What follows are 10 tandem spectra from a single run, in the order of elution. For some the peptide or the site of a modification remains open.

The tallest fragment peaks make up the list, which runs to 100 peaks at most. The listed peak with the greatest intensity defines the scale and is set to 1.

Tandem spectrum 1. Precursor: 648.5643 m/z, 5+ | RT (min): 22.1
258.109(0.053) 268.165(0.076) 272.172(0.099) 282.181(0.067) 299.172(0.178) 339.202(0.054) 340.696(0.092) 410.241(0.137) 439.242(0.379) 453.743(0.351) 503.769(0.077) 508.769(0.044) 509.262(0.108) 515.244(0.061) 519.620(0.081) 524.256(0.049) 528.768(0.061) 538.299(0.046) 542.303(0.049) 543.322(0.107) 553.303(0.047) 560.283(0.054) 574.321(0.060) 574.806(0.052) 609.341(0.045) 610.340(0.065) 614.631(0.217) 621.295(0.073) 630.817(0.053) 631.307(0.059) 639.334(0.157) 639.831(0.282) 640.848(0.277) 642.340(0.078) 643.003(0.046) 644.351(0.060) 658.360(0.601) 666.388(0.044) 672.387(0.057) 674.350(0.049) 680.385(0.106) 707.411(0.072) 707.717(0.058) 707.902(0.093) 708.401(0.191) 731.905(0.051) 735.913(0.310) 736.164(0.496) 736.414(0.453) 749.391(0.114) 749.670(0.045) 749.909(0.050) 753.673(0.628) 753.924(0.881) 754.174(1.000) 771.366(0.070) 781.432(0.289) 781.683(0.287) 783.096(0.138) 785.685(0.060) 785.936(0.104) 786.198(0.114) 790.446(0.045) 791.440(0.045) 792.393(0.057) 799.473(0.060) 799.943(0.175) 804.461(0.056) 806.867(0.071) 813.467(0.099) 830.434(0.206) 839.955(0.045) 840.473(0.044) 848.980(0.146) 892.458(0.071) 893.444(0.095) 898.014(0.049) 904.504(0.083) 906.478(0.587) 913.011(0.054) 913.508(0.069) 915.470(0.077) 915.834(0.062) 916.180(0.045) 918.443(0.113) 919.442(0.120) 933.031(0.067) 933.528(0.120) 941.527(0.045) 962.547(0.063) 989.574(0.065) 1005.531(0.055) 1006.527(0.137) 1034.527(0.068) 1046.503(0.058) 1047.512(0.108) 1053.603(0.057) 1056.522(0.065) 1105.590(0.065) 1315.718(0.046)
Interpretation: VQAPVAAQKPK(+226.08)PKAPSVPALQPEHSAIPR (confidence 0.15); VQAPVAAQK(+226.08)PKPKAPSVPALQPEHSAIPR (confidence 0.10); VQAPVAAQKPKPK(+226.08)APSVPALQPEHSAIPR (confidence 0.10)
Localization is not certain.
Interpreted peaks for the leading candidate:
  268.165 internal-APV
  272.172 y2
  282.181 internal-PAL
  299.172 b3
  339.202 internal-LQP
  340.696 y6(2+)
  410.241 internal-PALQ
  439.242 y12(3+)
  453.743 y8(2+)
  508.769 y9-H2O(2+)
  509.262 y9-NH3(2+)
  543.322 y5
  574.321 y10(2+)
  658.360 y12(2+)
  680.385 y6
  792.393 y7-NH3
  799.943 y15(2+)
  904.504 b16-NH3(2+)
  906.478 y8
  913.011 b16(2+)
  913.508 b16(2+) iso1
  962.547 b17(2+)
  1315.718 y12

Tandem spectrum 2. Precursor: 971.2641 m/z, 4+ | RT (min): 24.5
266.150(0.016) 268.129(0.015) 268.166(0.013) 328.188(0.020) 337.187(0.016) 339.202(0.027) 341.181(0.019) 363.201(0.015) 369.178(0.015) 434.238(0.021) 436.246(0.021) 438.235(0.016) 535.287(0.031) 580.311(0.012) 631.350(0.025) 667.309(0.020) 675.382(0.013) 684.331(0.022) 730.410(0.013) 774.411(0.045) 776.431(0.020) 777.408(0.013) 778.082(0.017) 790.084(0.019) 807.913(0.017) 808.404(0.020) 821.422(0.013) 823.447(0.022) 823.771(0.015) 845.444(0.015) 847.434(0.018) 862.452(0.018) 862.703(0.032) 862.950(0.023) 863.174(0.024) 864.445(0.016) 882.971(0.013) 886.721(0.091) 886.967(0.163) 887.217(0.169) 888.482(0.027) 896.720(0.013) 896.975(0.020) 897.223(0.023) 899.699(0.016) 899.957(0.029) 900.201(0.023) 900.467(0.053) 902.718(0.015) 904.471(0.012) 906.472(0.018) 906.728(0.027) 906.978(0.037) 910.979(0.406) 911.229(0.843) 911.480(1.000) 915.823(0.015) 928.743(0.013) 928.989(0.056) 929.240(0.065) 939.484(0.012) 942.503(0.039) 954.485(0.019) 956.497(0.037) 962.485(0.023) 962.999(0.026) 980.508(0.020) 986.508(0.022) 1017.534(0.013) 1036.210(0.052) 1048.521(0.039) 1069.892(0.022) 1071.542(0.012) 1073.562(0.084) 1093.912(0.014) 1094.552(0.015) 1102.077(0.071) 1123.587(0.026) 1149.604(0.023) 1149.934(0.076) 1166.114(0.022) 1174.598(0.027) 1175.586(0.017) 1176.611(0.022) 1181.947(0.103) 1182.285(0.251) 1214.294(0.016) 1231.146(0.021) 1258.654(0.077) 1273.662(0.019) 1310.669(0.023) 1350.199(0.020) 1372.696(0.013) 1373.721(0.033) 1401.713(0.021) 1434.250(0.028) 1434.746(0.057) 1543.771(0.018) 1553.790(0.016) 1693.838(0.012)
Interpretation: VAAPPPAATPAAPAPAAEKPVEKPGH(+57.02)QVTSPFVGTFYR (confidence 0.15); VAAPPPAATPAAPAPAAEKPVE(+57.02)KPGHQVTSPFVGTFYR (confidence 0.10); VAAPPPAATPAAPAPAAEK(+57.02)PVEKPGHQVTSPFVGTFYR (confidence 0.05); VAAPPPAATPAAPAPAAEKPVEK(+57.02)PGHQVTSPFVGTFYR (confidence 0.05)
Localization is not certain.
Interpreted peaks for the leading candidate:
  339.202 b4
  675.382 b8
  776.431 b9
  900.467 y24(3+)
  910.979 y35(4+)
  911.229 y35(4+) iso1
  911.480 y35(4+) iso2
  939.484 y16(2+)
  956.497 y26(3+)
  986.508 y8
  1036.210 y29(3+)
  1069.892 y30(3+)
  1102.077 y19(2+)
  1149.604 y33(3+)
  1149.934 y33(3+) iso1
  1166.114 y20(2+)
  1174.598 y10
  1181.947 y34(3+)
  1182.285 b36(3+)
  1214.294 y35(3+)
  1273.662 y11
  1350.199 y24(2+)
  1401.713 y12
  1434.250 y26(2+)
  1434.746 y26(2+) iso1
  1553.790 y29(2+)

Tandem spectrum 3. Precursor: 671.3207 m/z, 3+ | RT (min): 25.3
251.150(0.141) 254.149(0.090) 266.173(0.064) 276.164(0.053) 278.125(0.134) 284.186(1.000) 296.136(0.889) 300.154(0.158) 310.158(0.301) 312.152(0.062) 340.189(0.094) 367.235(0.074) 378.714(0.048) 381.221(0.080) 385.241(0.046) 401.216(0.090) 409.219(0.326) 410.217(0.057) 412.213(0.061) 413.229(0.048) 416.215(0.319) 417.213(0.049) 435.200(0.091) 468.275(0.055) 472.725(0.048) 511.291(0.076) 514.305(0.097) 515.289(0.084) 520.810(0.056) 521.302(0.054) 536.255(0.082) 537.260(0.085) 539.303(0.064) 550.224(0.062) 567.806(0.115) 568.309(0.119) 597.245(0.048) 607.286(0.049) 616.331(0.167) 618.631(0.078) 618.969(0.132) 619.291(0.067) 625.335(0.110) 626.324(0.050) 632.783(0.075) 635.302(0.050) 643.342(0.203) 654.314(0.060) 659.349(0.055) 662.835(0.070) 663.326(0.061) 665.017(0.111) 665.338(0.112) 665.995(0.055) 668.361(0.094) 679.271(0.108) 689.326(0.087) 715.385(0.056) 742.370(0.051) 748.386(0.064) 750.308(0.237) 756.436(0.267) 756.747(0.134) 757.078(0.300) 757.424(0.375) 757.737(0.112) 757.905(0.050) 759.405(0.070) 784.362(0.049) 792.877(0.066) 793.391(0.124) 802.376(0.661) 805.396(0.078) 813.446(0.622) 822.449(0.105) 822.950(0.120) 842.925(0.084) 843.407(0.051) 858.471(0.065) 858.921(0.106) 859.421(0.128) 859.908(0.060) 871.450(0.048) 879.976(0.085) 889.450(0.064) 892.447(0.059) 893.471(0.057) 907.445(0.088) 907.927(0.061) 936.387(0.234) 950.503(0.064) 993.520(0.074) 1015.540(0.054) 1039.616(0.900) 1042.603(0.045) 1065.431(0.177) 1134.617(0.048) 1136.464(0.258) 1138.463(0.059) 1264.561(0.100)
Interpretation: SAHIPELKAEWAEDMER (confidence 0.99)
Interpreted peaks:
  278.125 b3-H2O
  296.136 b3
  340.189 internal-IPE
  381.221 a4
  409.219 b4
  435.200 y3
  550.224 y4
  618.631 y15(3+)
  618.969 y15(3+) iso1
  632.783 y10(2+)
  668.361 internal-PELKAE
  679.271 y5
  689.326 y11(2+)
  750.308 y6
  802.376 y13(2+)
  858.921 y14(2+)
  859.421 y14(2+) iso1
  936.387 y7
  1065.431 y8
  1136.464 y9
  1264.561 y10

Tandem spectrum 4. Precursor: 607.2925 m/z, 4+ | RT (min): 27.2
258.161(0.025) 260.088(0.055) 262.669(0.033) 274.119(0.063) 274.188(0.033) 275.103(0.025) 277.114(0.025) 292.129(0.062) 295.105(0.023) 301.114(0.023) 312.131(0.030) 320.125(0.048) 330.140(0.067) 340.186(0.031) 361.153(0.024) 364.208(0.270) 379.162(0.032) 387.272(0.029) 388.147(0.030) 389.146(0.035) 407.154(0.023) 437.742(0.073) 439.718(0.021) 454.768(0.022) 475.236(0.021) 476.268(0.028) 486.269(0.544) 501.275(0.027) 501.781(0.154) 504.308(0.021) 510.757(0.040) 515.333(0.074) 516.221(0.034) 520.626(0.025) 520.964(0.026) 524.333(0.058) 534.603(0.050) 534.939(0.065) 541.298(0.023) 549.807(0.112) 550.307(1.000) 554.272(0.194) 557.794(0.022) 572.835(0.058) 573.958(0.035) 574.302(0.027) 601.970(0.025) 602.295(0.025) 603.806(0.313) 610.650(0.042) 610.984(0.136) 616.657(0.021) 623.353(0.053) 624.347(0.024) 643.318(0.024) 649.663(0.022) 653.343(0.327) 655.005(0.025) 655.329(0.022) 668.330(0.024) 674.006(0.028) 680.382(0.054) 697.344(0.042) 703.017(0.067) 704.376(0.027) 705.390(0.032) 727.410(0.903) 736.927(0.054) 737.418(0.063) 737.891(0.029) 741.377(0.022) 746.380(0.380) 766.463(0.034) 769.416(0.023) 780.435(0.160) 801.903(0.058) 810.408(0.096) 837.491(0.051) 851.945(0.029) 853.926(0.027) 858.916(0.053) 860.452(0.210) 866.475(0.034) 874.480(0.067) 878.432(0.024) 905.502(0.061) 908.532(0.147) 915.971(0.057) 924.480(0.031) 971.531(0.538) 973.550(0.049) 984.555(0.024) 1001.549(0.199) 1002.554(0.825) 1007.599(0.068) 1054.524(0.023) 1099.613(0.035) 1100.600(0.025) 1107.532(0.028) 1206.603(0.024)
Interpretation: N(+0.98)GFSGDQC(+57.02)SLNTHVAAIEHIVR (confidence 0.99)
Interpreted peaks:
  262.669 y4(2+)
  274.188 y2
  292.129 a3
  320.125 b3
  379.162 a4
  387.272 y3
  389.146 b4-H2O
  407.154 b4
  454.768 y8(2+)
  504.308 y9(2+)
  520.626 y14(3+)
  520.964 y14(3+) iso1
  524.333 y4
  572.835 y10(2+)
  616.657 y16(3+)
  623.353 y11(2+)
  655.005 y17(3+)
  674.006 y18(3+)
  680.382 y12(2+)
  703.017 y19(3+)
  736.927 y13(2+)
  766.463 y6
  780.435 y14(2+)
  837.491 y7
  851.945 y15-NH3(2+)
  860.452 y15(2+)
  908.532 y8
  915.971 y16-NH3(2+)
  924.480 y16(2+)
  1007.599 y9

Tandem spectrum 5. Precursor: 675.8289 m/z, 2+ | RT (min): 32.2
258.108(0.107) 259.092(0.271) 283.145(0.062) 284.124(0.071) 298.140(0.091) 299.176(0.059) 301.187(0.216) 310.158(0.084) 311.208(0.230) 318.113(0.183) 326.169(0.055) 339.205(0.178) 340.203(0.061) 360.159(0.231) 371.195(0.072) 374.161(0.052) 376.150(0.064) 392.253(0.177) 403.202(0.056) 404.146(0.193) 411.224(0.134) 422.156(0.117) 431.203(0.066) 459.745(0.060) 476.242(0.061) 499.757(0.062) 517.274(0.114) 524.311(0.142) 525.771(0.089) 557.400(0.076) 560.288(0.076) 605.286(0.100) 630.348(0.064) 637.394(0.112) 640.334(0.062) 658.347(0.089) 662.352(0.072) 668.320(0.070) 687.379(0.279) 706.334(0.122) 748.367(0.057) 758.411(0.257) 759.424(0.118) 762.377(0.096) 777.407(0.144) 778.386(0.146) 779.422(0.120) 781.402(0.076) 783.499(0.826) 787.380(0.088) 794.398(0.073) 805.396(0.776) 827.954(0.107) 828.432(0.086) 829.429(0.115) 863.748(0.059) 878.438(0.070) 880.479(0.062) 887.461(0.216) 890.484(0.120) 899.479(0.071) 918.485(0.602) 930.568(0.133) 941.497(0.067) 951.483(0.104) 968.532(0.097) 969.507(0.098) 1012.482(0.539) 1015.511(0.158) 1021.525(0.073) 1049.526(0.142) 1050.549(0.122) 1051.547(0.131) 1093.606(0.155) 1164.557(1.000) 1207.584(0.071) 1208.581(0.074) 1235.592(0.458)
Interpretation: WRFDTVIMDAP (confidence 0.90); RWFDTVIMDAP (confidence 0.10)
Two adjacent residues could be the other way round.
Interpreted peaks for the leading candidate:
  284.124 y3-H2O
  318.113 internal-MDA
  360.159 internal-IMD
  403.202 b6(2+)
  459.745 b7(2+)
  605.286 b4
  706.334 b5
  777.407 a6
  787.380 b6-H2O
  805.396 b6
  918.485 b7
  1021.525 a8
  1049.526 b8
  1164.557 b9
  1235.592 b10

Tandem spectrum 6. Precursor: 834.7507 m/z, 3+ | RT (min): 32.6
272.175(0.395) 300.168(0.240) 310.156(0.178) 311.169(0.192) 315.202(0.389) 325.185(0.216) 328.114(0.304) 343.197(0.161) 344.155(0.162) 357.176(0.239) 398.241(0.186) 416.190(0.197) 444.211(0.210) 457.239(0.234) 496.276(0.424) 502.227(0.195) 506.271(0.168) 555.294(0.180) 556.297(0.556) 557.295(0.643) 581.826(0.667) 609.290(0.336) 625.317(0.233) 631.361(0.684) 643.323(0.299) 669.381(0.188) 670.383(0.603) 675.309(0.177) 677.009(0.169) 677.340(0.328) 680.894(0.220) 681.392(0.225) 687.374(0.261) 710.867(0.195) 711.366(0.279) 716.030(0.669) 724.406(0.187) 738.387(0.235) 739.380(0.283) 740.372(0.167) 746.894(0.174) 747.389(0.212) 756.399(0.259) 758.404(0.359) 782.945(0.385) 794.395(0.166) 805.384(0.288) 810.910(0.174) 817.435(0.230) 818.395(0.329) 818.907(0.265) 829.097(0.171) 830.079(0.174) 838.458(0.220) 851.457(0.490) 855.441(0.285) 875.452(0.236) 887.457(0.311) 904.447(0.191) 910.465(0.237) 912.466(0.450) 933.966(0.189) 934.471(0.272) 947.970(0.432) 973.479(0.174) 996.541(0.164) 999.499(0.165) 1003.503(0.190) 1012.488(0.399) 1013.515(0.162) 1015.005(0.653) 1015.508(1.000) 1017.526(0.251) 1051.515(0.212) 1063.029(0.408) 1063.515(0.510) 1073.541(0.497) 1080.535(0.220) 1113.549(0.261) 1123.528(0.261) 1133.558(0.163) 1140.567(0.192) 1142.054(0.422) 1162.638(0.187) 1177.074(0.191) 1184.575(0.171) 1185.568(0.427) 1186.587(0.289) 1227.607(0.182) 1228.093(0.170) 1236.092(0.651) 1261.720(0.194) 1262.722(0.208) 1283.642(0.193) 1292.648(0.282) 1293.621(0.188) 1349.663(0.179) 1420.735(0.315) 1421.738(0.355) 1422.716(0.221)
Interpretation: unassigned

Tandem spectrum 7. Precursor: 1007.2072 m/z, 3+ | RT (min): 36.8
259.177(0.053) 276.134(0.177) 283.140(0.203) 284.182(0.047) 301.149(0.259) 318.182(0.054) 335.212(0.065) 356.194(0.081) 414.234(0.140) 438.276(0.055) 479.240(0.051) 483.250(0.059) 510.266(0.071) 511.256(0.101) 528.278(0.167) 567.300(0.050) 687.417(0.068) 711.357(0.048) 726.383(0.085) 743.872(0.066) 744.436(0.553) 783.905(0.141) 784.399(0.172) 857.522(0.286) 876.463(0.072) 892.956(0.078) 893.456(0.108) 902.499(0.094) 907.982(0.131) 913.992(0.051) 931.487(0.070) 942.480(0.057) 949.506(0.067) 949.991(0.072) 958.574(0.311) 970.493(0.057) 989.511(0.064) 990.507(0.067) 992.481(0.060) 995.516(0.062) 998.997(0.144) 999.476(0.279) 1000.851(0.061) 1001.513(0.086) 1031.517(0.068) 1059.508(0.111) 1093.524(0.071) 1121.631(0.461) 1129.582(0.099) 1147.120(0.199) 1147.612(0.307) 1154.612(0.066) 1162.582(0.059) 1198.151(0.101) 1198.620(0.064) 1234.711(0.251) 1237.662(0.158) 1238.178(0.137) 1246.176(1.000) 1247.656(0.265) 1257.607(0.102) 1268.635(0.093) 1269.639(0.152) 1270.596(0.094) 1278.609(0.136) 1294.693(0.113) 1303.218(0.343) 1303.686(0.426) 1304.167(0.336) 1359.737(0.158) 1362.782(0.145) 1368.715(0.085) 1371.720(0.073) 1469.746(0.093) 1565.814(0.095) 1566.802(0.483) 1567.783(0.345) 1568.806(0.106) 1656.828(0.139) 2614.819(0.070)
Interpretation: ATQLNPTPGYRESAAVQIYTLGNALLTR selected as M+1 (confidence 0.90)
Interpreted peaks:
  283.140 b3-H2O
  301.149 b3
  335.212 y6-H2O(2+)
  356.194 internal-QLN
  414.234 b4
  510.266 b5-H2O
  511.256 b5-NH3
  528.278 b5
  687.417 y6
  726.383 b7
  743.872 b14(2+)
  744.436 y7
  857.522 y8
  892.956 b17(2+)
  893.456 b17(2+) iso1
  949.506 b18(2+)
  958.574 y9
  1000.851 parent-H2O(3+)
  1121.631 y10
  1129.582 b21-NH3(2+)
  1147.120 y21(2+)
  1234.711 y11
  1237.662 y23-NH3(2+)
  1246.176 y23(2+)
  1294.693 y24-NH3(2+)
  1359.737 y25(2+)
  1362.782 y12
  1656.828 b16

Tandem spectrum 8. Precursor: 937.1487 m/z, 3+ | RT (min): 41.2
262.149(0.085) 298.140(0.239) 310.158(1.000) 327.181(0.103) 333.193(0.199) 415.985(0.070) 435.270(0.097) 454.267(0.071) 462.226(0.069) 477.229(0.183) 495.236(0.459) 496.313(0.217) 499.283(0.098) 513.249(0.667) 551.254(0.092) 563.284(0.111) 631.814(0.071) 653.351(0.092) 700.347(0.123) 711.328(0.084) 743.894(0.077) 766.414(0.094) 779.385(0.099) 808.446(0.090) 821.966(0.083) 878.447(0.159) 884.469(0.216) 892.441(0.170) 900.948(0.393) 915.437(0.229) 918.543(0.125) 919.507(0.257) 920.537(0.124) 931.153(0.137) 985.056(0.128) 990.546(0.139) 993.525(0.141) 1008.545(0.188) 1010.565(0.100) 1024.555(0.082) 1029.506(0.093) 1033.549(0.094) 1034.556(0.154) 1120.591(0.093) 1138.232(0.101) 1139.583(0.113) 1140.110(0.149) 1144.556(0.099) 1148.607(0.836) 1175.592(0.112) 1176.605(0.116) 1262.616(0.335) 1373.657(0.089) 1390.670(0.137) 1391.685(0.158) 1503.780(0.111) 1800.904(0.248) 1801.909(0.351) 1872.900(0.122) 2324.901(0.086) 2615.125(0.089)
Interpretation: ASK(+226.08)PTLLAPEALQSFLSQHTEWK selected as M+1 (confidence 0.90)
Interpreted peaks:
  298.140 internal-APE
  333.193 y2
  462.226 y3
  495.236 b3-H2O
  496.313 internal-PTLLA
  513.249 b3
  563.284 y4
  631.814 y10(2+)
  653.351 b11(2+)
  700.347 y5
  779.385 y13-NH3(2+)
  892.441 y15-NH3(2+)
  900.948 y15(2+)
  915.437 y7
  919.507 b7-H2O
  931.153 parent-NH3(3+)
  990.546 b8-H2O
  1008.545 b8
  1139.583 y20-H2O(2+)
  1140.110 y20-NH3(2+)
  1148.607 y20(2+)
  1175.592 y9
  1176.605 y9 iso1
  1262.616 y10
  1373.657 y11-NH3
  1390.670 y11
  1391.685 y11 iso1
  1503.780 y12
  1800.904 y15
  1801.909 y15 iso1

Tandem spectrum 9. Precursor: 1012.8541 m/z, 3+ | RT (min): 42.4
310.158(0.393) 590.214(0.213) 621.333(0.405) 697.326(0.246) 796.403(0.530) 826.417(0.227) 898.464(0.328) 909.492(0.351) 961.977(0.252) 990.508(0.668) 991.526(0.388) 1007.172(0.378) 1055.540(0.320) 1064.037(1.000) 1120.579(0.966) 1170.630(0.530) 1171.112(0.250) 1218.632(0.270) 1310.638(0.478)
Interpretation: LGGDK(+226.08)VIFGATVDLLDTETDKPVSYR selected as M+1 (confidence 0.40)
Interpreted peaks:
  621.333 y5
  697.326 b5
  796.403 b6
  826.417 y14(2+)
  909.492 b7
  961.977 y17(2+)
  990.508 y18(2+)
  1055.540 y19-NH3(2+)
  1064.037 y19(2+)
  1120.579 y20(2+)
  1310.638 y11

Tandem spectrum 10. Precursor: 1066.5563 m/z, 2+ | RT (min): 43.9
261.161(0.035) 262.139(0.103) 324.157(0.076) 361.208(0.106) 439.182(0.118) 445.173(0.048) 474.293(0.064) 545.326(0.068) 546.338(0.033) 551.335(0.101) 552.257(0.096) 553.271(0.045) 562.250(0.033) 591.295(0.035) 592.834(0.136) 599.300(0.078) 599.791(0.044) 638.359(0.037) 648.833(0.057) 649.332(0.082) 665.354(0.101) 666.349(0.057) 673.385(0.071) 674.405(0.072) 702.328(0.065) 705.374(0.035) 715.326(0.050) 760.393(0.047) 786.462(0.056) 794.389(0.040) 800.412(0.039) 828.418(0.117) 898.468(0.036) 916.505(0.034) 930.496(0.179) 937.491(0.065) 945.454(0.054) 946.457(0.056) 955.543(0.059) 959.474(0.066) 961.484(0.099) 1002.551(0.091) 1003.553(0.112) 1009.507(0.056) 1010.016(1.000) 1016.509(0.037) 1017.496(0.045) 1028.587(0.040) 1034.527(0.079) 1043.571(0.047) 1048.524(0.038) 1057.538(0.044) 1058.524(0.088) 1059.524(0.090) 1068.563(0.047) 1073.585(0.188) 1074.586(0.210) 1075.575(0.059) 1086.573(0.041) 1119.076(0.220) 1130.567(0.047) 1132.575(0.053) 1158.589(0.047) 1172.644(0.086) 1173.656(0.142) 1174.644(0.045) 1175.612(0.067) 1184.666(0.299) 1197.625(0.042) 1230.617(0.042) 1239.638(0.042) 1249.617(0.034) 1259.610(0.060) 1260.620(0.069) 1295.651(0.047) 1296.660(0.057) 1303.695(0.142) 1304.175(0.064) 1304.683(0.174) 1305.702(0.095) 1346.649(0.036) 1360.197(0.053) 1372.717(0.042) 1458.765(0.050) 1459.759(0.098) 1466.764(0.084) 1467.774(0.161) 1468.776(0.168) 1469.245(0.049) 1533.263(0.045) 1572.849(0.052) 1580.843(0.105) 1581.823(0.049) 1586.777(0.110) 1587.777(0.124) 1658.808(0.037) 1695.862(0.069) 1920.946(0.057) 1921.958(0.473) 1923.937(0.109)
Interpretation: LPPEDLYMVASELGAAIVDK selected as M+1 (confidence 0.99)
Interpreted peaks:
  262.139 y2
  361.208 y3
  474.293 y4
  545.326 y5
  552.257 b5
  665.354 b6
  673.385 y7
  786.462 y8
  828.418 b7
  1002.551 y10
  1003.553 y10 iso1
  1009.507 y19(2+)
  1010.016 y19(2+) iso1
  1057.538 parent-NH3(2+)
  1058.524 b9
  1059.524 b9 iso1
  1073.585 y11
  1074.586 y11 iso1
  1172.644 y12
  1173.656 y12 iso1
  1303.695 y13
  1466.764 y14
  1467.774 y14 iso1
  1468.776 y14 iso2
  1586.777 b15
  1587.777 b15 iso1
  1920.946 y18
  1921.958 y18 iso1

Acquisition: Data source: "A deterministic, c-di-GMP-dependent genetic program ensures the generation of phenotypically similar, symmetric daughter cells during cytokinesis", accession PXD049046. The biological source of the sample is Myxococcus xanthus. Recorded for this sample: material: cells; treatment: biotin 100 µM and cephalexin 35 µg/ml; time: 4 h; medium: 1% CTT liquid medium; extract: streptavidin enrichment of biotinylated proteins, on-bead tryptic digest. Digest: trypsin. The instrument in this experiment was Orbitrap Exploris 480; ions were fragmented by HCD.